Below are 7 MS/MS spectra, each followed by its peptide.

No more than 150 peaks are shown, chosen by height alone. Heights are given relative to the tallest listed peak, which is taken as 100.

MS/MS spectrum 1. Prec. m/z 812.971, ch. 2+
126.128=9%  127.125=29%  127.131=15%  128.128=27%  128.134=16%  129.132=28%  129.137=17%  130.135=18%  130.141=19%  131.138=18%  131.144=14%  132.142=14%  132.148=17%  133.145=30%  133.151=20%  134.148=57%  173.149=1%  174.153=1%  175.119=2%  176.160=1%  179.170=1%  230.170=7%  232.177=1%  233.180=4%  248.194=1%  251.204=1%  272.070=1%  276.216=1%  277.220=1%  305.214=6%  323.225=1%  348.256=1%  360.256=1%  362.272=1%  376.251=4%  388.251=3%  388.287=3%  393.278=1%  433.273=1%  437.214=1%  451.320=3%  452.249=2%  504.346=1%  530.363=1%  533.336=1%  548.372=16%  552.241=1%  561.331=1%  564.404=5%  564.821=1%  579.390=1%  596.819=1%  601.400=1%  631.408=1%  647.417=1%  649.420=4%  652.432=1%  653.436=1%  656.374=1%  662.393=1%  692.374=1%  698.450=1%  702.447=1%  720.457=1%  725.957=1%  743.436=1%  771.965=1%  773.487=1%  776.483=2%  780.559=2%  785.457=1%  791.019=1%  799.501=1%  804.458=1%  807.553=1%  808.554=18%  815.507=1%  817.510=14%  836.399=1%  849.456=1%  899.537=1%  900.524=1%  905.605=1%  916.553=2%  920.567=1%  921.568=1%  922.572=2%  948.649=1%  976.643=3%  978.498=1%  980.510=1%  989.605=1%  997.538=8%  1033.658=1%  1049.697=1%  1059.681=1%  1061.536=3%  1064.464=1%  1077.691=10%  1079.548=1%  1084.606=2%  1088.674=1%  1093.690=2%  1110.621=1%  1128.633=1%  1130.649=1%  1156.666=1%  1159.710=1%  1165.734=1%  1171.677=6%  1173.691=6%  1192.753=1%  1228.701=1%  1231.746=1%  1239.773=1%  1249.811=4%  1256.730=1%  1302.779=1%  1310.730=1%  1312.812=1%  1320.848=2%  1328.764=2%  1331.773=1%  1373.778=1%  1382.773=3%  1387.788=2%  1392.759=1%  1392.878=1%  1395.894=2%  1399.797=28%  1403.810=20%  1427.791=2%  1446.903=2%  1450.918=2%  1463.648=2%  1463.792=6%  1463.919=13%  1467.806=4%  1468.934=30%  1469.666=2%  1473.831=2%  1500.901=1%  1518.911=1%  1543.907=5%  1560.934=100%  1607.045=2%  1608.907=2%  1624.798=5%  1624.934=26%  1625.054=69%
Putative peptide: [TMTpro]-M[Oxidation]PSGRPDLK[TMTpro]
Confidence in the match: probable, 90%
Modified residues: a TMTpro tag on the N-terminus, oxidation on M1 and a TMTpro tag on K9
Order not shown by the fragments: P2-S3, G4-R5, P6-D7
Annotation: 134.148 reporter | 133.145 reporter | 127.125 reporter | 129.132 reporter | 128.128 reporter | 1624.934 precursor | 133.151 reporter | 130.141 reporter | 130.135 reporter | 131.138 reporter | 132.148 reporter | 129.137 reporter | 128.134 reporter | 127.131 reporter | 131.144 reporter | 132.142 reporter | 126.128 reporter | 997.538 b7-CH4SO | 1173.691 y8 | 305.214 cleaved tag | 564.404 y2 | 451.320 y1 | 1061.536 b7 | 776.483 y4 | 452.249 b1 | 785.457 b5-CH4SO | 804.458 precursor-NH3²⁺ | 989.605 y6 | 1110.621 b8-CH4SO | 849.456 b5 | 1156.666 y8-NH3

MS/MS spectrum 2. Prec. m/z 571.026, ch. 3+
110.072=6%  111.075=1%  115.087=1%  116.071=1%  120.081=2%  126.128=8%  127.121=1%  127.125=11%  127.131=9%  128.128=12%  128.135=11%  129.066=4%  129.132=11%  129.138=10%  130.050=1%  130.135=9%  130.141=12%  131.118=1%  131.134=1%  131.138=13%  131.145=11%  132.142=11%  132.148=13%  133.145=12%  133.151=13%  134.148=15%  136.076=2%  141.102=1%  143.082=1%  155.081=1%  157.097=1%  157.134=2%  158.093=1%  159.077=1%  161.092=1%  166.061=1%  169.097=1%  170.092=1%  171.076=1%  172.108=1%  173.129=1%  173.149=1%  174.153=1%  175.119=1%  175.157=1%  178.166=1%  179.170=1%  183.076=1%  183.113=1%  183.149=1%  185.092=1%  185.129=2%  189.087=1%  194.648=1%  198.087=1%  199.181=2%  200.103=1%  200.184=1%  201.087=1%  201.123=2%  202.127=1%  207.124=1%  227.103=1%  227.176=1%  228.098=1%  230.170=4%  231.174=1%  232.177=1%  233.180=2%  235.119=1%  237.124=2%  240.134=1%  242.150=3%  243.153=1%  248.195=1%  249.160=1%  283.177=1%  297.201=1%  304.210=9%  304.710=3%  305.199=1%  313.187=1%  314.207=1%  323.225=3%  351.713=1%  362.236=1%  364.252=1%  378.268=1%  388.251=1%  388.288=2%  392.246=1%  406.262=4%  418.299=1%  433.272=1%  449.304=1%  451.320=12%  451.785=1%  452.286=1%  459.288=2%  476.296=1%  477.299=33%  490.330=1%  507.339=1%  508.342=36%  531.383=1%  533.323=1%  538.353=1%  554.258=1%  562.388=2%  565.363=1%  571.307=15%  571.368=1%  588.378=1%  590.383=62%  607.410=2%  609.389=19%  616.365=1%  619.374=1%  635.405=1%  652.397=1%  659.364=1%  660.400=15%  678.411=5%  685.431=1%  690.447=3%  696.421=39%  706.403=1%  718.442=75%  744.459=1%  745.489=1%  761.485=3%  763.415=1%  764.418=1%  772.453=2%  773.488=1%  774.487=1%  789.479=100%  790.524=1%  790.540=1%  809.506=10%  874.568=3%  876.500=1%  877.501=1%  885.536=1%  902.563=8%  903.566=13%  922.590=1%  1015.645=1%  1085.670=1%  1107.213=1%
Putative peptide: [TMTpro]-TALQALISTGK[TMTpro]
Confidence in the match: secure, 99%
Modified residues: a TMTpro tag on the N-terminus and a TMTpro tag on K11
Order not shown by the fragments: none
Annotation: 789.479 b5 | 718.442 b4 | 590.383 b3 | 696.421 y4 | 508.342 y2 | 477.299 b2 | 609.389 y3 | 134.148 reporter | 132.148 reporter | 131.138 reporter | 133.151 reporter | 128.128 reporter | 451.320 y1 | 130.141 reporter | 133.145 reporter | 128.135 reporter | 132.142 reporter | 129.132 reporter | 127.125 reporter | 131.145 reporter | 809.506 y5 | 129.138 reporter | 130.135 reporter | 127.131 reporter | 902.563 b6 | 126.128 reporter | 678.411 y4-H2O | 406.262 b1 | 690.447 a4 | 242.150 internal LQ | 761.485 a5 | 874.568 a6 | 772.453 b5-NH3 | 199.181 internal LI-CO | 201.123 internal IS | 562.388 a3 | 459.288 b2-H2O | 157.134 internal AL-CO | 185.129 internal AL | 313.187 internal ALQ | 200.103 internal QA | 189.087 internal ST | 161.092 internal ST-CO | 171.076 internal ST-H2O | 1015.645 b7 | 183.113 internal IS-H2O | 922.590 y6 | 227.176 internal LI | 885.536 b6-NH3 | 172.108 internal QA-CO | 173.129 internal IS-CO | 243.153 internal LQ iso1 | 378.268 a1 | 305.199 y3²⁺ | 159.077 internal TG | 449.304 a2 | 314.207 internal LIS | 490.330 y2-H2O | 200.184 internal LI-CO iso1 | 202.127 internal IS iso1 | 127.121 reporter | 131.134 reporter

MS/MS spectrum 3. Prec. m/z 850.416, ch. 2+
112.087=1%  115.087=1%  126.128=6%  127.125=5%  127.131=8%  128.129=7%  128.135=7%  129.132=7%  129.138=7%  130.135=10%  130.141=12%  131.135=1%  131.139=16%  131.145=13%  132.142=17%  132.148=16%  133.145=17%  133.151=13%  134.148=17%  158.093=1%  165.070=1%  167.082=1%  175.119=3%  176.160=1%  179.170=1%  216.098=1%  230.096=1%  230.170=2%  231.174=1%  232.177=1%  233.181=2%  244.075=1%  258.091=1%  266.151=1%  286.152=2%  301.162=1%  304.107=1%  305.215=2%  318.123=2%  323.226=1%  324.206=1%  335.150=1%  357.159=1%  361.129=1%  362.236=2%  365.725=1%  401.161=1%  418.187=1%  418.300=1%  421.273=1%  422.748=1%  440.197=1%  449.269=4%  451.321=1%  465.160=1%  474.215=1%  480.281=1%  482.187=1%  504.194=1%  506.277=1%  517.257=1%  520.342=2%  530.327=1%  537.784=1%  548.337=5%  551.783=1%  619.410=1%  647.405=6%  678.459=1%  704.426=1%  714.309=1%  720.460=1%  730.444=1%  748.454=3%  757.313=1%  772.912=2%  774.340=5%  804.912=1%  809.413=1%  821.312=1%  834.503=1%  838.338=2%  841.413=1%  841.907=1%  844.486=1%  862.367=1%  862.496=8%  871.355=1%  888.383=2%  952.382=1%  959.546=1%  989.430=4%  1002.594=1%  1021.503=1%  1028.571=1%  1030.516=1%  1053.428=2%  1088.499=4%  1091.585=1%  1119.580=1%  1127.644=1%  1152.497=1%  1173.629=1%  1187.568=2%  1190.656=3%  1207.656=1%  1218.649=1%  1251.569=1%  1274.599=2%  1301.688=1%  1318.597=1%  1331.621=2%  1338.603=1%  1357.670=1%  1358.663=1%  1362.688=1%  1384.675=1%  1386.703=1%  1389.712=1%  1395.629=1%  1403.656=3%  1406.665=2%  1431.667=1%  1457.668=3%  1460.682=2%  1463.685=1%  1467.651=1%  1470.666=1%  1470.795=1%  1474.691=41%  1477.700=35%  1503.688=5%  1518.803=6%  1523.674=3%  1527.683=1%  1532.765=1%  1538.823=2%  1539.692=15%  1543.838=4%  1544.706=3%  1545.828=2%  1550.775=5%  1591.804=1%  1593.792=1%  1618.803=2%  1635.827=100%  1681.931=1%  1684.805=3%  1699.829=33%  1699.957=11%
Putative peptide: [TMTpro]-GSVVTNPC[Carbamidomethyl]VM[Oxidation]C[Carbamidomethyl]R
Confidence in the match: probable, 90%
Modified residues: a TMTpro tag on the N-terminus, carbamidomethylation on C8, oxidation on M10 and carbamidomethylation on C11
Order not shown by the fragments: none
Annotation: 1699.829 precursor | 133.145 reporter | 134.148 reporter | 132.142 reporter | 132.148 reporter | 131.139 reporter | 133.151 reporter | 131.145 reporter | 130.141 reporter | 130.135 reporter | 862.496 b6 | 127.131 reporter | 129.138 reporter | 129.132 reporter | 128.135 reporter | 128.129 reporter | 126.128 reporter | 647.405 b4 | 548.337 b3 | 127.125 reporter | 774.340 y6-CH4SO | 989.430 y8-CH4SO | 1088.499 y9-CH4SO | 449.269 b2 | 175.119 y1 | 748.454 b5 | 1190.656 a9 | 362.236 b1 | 318.123 y2-NH3 | 838.338 y6 | 888.383 y7-CH4SO | 1274.599 y11-CH4SO | 520.342 a3 | 1053.428 y8 | 1187.568 y10-CH4SO | 305.215 cleaved tag | 844.486 b6-H2O | 1119.580 b8 | 335.150 y2 | 1218.649 b9 | 1152.497 y9 | 834.503 a6 | 418.187 y3-CH4SO | 841.413 precursor-H2O²⁺ | 465.160 y3-NH3 | 952.382 y7 | 619.410 a4 | 821.312 y6-NH3 | 730.444 b5-H2O | 841.907 precursor-H2O²⁺ iso1 | 421.273 a2 | 112.087 imm. R-NH3 | 158.093 y1-NH3 | 517.257 y4-CH4SO | 1338.603 y11 | 530.327 b3-H2O | 1251.569 y10 | 1091.585 a8 | 482.187 y3 | 720.460 a5 | 1301.688 b10-CH4SO | 959.546 b7 | 131.135 reporter

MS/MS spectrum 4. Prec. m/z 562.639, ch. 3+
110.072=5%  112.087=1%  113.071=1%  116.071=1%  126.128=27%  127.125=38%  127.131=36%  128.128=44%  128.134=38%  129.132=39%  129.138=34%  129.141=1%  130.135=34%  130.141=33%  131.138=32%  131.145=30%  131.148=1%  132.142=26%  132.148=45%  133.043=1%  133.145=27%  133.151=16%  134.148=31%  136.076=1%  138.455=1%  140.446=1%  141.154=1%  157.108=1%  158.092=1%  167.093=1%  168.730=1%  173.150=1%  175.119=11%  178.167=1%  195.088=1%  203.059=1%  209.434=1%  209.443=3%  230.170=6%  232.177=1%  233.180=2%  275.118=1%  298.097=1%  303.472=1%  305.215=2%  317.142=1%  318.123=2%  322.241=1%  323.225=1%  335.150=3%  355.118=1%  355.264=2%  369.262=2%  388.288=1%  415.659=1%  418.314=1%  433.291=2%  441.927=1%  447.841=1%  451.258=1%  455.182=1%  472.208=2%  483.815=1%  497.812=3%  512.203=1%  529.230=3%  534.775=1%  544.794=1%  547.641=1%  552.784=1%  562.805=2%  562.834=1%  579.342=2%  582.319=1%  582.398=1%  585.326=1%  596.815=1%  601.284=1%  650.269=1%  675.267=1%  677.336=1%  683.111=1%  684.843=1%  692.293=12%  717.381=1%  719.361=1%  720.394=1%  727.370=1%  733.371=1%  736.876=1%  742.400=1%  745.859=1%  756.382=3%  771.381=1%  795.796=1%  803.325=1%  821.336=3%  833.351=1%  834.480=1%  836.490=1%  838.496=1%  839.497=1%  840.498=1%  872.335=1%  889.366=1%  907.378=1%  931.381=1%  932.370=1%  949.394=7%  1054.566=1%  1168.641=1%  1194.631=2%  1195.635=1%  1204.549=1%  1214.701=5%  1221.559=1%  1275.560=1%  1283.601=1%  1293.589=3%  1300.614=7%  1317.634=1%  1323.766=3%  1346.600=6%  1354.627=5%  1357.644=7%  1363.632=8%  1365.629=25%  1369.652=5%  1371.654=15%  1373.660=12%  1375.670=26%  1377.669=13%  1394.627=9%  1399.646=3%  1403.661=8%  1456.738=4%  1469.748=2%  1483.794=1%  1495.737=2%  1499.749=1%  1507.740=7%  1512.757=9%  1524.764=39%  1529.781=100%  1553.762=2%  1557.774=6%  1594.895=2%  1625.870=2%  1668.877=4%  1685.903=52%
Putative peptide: [TMTpro]-K[TMTpro]QEYGHC[Carbamidomethyl]R
Confidence in the match: probable, 90%
Modified residues: a TMTpro tag on the N-terminus, a TMTpro tag on K1 and carbamidomethylation on C7
Order not shown by the fragments: none
Annotation: 1685.903 precursor | 132.148 reporter | 128.128 reporter | 129.132 reporter | 127.125 reporter | 128.134 reporter | 127.131 reporter | 129.138 reporter | 130.135 reporter | 130.141 reporter | 131.138 reporter | 134.148 reporter | 131.145 reporter | 126.128 reporter | 133.145 reporter | 132.142 reporter | 133.151 reporter | 692.293 y5 | 175.119 y1 | 949.394 y7 | 1214.701 b5 | 110.072 imm. H | 497.812 b3²⁺ | 821.336 y6 | 529.230 y4 | 335.150 y2 | 472.208 y3 | 318.123 y2-NH3 | 305.215 cleaved tag | 579.342 b4²⁺ | 369.262 b1²⁺ | 433.291 b2²⁺ | 112.087 imm. R-NH3 | 455.182 y3-NH3 | 932.370 y7-NH3 | 512.203 y4-NH3 | 675.267 y5-NH3 | 158.092 y1-NH3 | 157.108 y1-H2O | 133.043 imm. C(cam) | 129.141 reporter | 931.381 y7-H2O | 803.325 y6-H2O | 136.076 imm. Y | 131.148 reporter

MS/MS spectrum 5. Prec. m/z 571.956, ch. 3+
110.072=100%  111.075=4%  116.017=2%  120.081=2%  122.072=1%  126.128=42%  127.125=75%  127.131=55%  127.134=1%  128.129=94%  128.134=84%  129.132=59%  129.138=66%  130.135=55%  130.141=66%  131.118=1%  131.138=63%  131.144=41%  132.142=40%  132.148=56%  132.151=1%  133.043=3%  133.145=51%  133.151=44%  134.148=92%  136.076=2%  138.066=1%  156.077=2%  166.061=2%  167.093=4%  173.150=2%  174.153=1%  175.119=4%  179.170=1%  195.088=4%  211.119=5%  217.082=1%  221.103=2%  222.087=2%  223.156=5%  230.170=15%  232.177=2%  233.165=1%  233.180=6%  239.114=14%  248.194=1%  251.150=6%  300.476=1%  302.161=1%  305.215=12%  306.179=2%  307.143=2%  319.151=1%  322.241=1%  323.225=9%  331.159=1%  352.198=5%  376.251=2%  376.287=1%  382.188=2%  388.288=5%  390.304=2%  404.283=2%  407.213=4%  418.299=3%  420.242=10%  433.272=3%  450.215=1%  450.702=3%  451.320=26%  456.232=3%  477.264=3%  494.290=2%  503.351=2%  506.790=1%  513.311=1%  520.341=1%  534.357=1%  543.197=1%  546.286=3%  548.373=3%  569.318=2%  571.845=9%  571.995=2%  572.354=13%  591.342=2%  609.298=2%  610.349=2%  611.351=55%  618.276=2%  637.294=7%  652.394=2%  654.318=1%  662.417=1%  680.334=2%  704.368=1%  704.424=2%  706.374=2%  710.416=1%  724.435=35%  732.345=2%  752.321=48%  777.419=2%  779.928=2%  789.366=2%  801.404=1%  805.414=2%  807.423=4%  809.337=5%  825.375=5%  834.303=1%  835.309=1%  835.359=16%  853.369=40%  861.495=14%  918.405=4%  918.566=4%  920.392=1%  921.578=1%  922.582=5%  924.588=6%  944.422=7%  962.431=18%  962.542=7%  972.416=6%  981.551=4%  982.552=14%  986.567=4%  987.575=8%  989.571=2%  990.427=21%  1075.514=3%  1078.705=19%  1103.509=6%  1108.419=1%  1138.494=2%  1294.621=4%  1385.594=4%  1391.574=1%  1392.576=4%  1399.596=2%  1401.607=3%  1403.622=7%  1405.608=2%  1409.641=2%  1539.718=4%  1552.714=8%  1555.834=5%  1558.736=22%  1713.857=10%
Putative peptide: [TMTpro]-DGC[Carbamidomethyl]DTHLC[Carbamidomethyl]K[TMTpro]
Confidence in the match: secure, 99%
Modified residues: a TMTpro tag on the N-terminus, carbamidomethylation on C3, carbamidomethylation on C8 and a TMTpro tag on K9
Order not shown by the fragments: none
Annotation: 110.072 imm. H | 128.129 reporter | 134.148 reporter | 128.134 reporter | 127.125 reporter | 129.138 reporter | 130.141 reporter | 131.138 reporter | 129.132 reporter | 132.148 reporter | 127.131 reporter | 130.135 reporter | 611.351 y2 | 133.145 reporter | 752.321 b4 | 133.151 reporter | 126.128 reporter | 131.144 reporter | 853.369 b5 | 132.142 reporter | 724.435 y3 | 451.320 y1 | 990.427 b6 | 962.431 a6 | 835.359 b5-H2O | 861.495 y4 | 239.114 internal TH | 305.215 cleaved tag | 1713.857 precursor | 420.242 b1 | 637.294 b3 | 962.542 y5 | 972.416 b6-H2O | 251.150 internal HL | 1103.509 b7 | 223.156 internal HL-CO | 825.375 a5 | 211.119 internal TH-CO | 352.198 internal THL | 1294.621 y8 | 111.075 imm. H iso1 | 477.264 b2 | 133.043 imm. C(cam) | 1075.514 a7 | 306.179 y2²⁺ | 609.298 a3 | 221.103 internal TH-H2O | 132.151 reporter | 127.134 reporter | 217.082 internal DT

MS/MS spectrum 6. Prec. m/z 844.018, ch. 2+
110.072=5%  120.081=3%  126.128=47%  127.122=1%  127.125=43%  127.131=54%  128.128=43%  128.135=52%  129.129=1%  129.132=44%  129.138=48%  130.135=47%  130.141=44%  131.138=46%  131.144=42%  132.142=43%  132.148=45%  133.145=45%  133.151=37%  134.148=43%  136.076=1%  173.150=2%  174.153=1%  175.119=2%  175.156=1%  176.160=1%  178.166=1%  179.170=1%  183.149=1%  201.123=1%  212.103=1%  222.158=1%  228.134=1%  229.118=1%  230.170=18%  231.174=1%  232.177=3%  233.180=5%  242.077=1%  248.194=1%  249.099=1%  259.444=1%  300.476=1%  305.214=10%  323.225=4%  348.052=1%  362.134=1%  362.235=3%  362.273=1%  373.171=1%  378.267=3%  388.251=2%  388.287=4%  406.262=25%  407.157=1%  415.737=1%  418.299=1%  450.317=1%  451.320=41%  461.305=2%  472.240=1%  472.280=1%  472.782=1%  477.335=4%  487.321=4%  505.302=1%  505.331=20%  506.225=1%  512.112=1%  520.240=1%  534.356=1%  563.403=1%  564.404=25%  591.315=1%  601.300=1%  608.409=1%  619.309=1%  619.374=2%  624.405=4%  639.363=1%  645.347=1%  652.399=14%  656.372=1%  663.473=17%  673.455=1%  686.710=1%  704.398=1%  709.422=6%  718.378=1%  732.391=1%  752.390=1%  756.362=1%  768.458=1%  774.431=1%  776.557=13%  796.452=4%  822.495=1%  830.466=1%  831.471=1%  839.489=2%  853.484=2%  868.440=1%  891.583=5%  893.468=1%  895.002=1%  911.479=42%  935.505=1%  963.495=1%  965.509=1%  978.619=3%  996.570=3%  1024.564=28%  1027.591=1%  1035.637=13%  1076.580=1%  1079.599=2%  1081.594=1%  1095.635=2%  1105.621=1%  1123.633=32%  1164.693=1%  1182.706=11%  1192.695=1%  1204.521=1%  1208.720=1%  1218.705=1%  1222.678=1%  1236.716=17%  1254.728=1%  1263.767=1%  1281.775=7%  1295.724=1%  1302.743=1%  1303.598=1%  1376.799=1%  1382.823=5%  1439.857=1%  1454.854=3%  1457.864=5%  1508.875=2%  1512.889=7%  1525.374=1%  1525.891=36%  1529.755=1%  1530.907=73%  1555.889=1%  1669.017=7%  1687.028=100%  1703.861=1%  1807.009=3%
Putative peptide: [TMTpro]-TVFGSDIVLK[TMTpro]
Confidence in the match: secure, 99%
Modified residues: a TMTpro tag on the N-terminus and a TMTpro tag on K10
Order not shown by the fragments: none
Annotation: 1687.028 precursor | 127.131 reporter | 128.135 reporter | 129.138 reporter | 130.135 reporter | 126.128 reporter | 131.138 reporter | 132.148 reporter | 133.145 reporter | 129.132 reporter | 130.141 reporter | 128.128 reporter | 132.142 reporter | 134.148 reporter | 127.125 reporter | 911.479 b6 | 131.144 reporter | 451.320 y1 | 133.151 reporter | 1123.633 b8 | 1024.564 b7 | 406.262 b1 | 564.404 y2 | 505.331 b2 | 663.473 y3 | 1236.716 b9 | 652.399 b3 | 776.557 y4 | 1035.637 y7 | 1182.706 y8 | 305.214 cleaved tag | 1281.775 y9 | 709.422 b4 | 891.583 y5 | 796.452 b5 | 624.405 a3 | 477.335 a2 | 487.321 b2-H2O | 978.619 y6 | 120.081 imm. F | 996.570 a7 | 378.267 a1 | 1095.635 a8 | 893.468 b6-H2O | 407.157 internal FGSD | 768.458 a5 | 127.122 reporter | 1208.720 a9 | 373.171 internal GSDI | 1105.621 b8-H2O | 129.129 reporter | 1218.705 b9-H2O | 1263.767 y9-H2O | 201.123 internal DI-CO | 1164.693 y8-H2O | 229.118 internal DI

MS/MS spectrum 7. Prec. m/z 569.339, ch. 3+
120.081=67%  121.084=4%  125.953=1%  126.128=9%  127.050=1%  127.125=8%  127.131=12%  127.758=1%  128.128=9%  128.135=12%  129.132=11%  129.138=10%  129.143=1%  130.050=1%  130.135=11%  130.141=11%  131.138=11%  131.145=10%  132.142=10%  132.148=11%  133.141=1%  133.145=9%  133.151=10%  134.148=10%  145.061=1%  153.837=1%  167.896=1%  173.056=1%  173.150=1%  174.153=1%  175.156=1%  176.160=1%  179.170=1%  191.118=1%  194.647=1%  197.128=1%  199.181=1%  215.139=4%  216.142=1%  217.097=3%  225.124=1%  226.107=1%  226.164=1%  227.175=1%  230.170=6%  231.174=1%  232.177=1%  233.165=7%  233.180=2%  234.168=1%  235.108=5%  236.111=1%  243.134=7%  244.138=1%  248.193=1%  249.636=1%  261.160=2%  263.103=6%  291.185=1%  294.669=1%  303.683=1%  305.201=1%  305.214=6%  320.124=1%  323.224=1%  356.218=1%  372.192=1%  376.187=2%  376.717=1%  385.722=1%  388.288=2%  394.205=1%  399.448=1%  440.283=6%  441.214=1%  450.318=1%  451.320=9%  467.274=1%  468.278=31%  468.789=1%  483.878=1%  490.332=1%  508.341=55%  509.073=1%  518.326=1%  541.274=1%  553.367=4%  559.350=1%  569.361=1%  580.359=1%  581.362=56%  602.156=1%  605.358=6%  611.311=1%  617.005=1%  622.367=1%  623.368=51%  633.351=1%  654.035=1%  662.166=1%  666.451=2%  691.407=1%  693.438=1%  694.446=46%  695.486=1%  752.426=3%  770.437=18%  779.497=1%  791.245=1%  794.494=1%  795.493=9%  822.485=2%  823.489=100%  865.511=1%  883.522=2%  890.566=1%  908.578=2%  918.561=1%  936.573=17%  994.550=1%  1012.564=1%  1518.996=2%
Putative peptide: [TMTpro]-YILELFDGK[TMTpro]
Confidence in the match: secure, 99%
Modified residues: a TMTpro tag on the N-terminus and a TMTpro tag on K9
Order not shown by the fragments: none
Annotation: 823.489 b4 | 120.081 imm. F | 581.362 b2 | 508.341 y2 | 623.368 y3 | 694.446 b3 | 468.278 b1 | 770.437 y4 | 936.573 b5 | 127.131 reporter | 128.135 reporter | 132.148 reporter | 131.138 reporter | 129.132 reporter | 130.141 reporter | 130.135 reporter | 134.148 reporter | 129.138 reporter | 131.145 reporter | 132.142 reporter | 133.151 reporter | 133.145 reporter | 126.128 reporter | 128.128 reporter | 795.493 a4 | 451.320 y1 | 127.125 reporter | 233.165 internal LF-CO | 243.134 internal LE | 605.358 y3-H2O | 305.214 cleaved tag | 440.283 a1 | 263.103 internal FD | 235.108 internal FD-CO | 553.367 a2 | 121.084 imm. F iso1 | 215.139 internal LE-CO | 752.426 y4-H2O | 908.578 a5 | 261.160 internal LF | 883.522 y5 | 666.451 a3 | 376.187 internal LFD | 376.717 y4-H2O²⁺ | 226.164 y1²⁺ | 234.168 internal LF-CO iso1 | 356.218 internal ILE | 320.124 internal FDG | 225.124 internal LE-H2O | 918.561 b5-H2O | 865.511 y5-H2O | 385.722 y4²⁺ | 1012.564 y6 | 227.175 internal IL | 244.138 internal LE iso1 | 236.111 internal FD-CO iso1 | 145.061 internal DG-CO | 199.181 internal IL-CO | 490.332 y2-H2O | 133.141 reporter | 173.056 internal DG | 994.550 y6-H2O | 216.142 internal LE-CO iso1 | 129.143 reporter

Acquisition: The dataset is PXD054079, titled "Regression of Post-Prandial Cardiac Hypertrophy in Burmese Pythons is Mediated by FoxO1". The sample was sourced from Python bivittatus. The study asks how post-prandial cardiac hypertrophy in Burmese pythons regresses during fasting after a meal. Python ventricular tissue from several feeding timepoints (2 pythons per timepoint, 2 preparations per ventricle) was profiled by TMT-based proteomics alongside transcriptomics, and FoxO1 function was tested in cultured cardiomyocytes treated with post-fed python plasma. Digested with trypsin. Spectrometer: Q Exactive HF-X. The peak lists were processed by MaxQuant, which moves fragments of known charge to their 1+ m/z.